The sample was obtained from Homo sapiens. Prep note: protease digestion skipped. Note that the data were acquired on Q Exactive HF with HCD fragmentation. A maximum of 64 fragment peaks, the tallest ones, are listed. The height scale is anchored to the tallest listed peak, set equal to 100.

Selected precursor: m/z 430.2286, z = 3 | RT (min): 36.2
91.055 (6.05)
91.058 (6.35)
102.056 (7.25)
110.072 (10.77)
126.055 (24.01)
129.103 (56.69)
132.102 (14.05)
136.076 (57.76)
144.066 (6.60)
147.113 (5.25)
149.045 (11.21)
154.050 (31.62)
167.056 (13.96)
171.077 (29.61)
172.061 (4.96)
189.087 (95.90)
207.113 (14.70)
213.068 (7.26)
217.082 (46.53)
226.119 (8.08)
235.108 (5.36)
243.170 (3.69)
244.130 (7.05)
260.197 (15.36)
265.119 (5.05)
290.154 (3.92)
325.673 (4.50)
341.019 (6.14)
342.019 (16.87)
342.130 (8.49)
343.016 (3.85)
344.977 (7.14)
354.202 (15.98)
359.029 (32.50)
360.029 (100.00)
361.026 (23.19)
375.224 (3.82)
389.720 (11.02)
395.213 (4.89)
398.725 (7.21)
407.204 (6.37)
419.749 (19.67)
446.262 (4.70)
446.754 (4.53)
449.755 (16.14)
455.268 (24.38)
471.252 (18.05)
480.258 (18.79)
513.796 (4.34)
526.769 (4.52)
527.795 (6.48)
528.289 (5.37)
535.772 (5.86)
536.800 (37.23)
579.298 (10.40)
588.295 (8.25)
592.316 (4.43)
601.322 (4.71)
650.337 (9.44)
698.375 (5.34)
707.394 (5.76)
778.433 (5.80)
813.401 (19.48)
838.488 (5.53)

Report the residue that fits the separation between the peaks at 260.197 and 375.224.
A difference of 115.027 is observed; it matches aspartate (D), residue mass 115.027.

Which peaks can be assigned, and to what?
y1 = 132.102, y2 = 260.197, y3 = 375.224, y7 = 838.488, y7^2+ = 419.749, y8^2+ = 455.268, y9^2+ = 536.800, y10^2+ = 601.322, b2 = 217.082, y2-NH3 = 243.170, y8-H2O^2+ = 446.262, y8-NH3^2+ = 446.754, y9-H2O^2+ = 527.795, y9-NH3^2+ = 528.289, y10-H2O^2+ = 592.316, a2 = 189.087, imm E = 102.056, imm H = 110.072, imm Y = 136.076

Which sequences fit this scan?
{"SEYAHRGLDKL": "very high, 99%"}

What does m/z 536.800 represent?
m/z 536.800 is due to y9^2+, that is, the last 9 residues (YAHRGLDKL), charge 2+.

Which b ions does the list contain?
b2.

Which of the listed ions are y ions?
y1, y2, y3, y7, y8, y9 and y10.